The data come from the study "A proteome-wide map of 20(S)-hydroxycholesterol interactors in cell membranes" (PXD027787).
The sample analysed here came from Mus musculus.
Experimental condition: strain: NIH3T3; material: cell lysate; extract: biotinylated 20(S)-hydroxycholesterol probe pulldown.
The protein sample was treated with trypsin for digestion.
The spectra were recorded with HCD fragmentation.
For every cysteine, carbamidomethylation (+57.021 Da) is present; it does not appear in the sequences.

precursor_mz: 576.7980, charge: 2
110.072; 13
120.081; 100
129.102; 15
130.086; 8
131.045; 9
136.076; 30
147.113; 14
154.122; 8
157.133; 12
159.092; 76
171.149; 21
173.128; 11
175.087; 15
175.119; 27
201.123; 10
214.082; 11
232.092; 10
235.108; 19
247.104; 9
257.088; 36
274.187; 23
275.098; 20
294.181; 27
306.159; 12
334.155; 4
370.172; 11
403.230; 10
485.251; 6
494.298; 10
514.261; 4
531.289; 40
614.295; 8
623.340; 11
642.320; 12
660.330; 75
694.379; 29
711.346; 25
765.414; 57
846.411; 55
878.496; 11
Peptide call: (carb)-SGSLAAESIFK
Match confidence: 80%
What each peak is:
120.08: Imm-F
129.10: y_1-H2O
130.09: y_1-NH3
131.05: b_1
147.11: y_1
247.10: a_3
257.09: b_3-H2O
275.10: b_3
294.18: y_2
370.17: b_4-H2O
494.30: y_4
623.34: y_5
694.38: y_6
765.41: y_7
878.50: y_8